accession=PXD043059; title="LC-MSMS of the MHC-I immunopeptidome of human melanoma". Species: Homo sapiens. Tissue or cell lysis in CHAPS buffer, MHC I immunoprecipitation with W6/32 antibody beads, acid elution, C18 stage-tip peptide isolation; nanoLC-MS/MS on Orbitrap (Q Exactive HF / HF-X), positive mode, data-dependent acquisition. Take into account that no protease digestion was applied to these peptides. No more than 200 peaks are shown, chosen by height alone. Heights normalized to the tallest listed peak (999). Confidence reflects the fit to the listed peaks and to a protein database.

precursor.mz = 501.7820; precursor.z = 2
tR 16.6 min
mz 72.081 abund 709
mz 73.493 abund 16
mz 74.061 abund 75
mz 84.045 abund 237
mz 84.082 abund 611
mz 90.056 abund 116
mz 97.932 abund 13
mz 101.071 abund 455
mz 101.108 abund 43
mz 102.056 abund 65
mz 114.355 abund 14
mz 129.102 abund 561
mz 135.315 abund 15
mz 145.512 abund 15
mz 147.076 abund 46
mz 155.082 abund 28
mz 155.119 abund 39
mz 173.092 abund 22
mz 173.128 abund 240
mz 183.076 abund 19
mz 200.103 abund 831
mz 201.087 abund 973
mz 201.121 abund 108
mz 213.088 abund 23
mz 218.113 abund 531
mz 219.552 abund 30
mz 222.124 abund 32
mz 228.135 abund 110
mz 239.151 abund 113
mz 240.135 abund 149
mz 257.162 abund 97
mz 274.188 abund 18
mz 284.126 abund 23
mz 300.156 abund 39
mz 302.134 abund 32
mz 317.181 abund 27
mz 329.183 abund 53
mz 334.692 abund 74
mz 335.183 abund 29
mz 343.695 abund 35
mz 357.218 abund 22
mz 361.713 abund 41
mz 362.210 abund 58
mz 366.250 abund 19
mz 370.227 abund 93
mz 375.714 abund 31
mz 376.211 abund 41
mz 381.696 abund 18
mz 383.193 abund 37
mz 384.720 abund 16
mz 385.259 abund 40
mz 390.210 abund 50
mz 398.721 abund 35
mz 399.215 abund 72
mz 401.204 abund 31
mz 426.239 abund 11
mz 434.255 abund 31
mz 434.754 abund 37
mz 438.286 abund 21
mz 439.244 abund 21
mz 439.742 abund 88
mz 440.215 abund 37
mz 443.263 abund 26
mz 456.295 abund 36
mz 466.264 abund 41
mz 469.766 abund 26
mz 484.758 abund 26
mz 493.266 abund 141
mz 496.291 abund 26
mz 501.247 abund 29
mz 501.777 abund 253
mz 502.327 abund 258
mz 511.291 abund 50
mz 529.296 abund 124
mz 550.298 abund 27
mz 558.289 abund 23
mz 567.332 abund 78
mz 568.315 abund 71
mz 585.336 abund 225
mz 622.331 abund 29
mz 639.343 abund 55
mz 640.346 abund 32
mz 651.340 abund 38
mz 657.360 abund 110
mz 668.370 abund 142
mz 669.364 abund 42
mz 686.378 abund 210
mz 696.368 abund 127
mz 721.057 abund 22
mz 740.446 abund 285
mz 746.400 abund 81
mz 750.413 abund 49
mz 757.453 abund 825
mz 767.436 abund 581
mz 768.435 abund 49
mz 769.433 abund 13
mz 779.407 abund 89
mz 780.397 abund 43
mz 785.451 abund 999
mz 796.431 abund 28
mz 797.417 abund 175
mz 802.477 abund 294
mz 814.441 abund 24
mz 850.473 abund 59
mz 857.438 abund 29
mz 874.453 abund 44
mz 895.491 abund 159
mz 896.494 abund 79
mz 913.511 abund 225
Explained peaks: 785.451 b7; 201.087 y2-NH3; 200.103 y2-H2O; 757.453 a7; 72.081 V immonium; 84.082 K-NH3 immonium; 767.436 b7-H2O; 218.113 y2; 101.071 Q immonium; 173.128 internal-TV-CO; 84.045 E-H2O immonium; 913.511 b8; 585.336 b5; 686.378 b6; 895.491 b8-H2O; 240.135 b2-NH3; 668.370 b6-H2O; 493.266 parent-NH3++; 90.056 y1; 239.151 b2-H2O; 228.135 internal-VQ; 201.121 internal-TV; 257.162 b2; 746.400 y7; 896.494 b8-H2O isotope; 567.332 b5-H2O; 74.061 T immonium; 334.692 b6-H2O++; 568.315 b5-NH3; 102.056 E immonium; 329.183 internal-KAE; 768.435 b7-H2O isotope; 874.453 y8; 101.108 a1; 669.364 b6-NH3; 385.259 b3; 300.156 y3-NH3; 456.295 b4; 343.695 b6++; 302.134 internal-AET; 401.204 y4-NH3; 857.438 y8-NH3; 335.183 b6-NH3++; 317.181 y3; 284.126 internal-AET-H2O; 438.286 b4-H2O; 384.720 b7-NH3++; 769.433 b7-H2O 2nd isotope
Call: KQKAETVQA
ID confidence: 99%
Modifications: none
Intensity explained: 71%
Cleavages seen: 8 of 8
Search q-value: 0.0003
Source protein: Laminin subunit beta-2 (LAMB2, P55268)
Organism: Homo sapiens
Order not shown by the fragments: none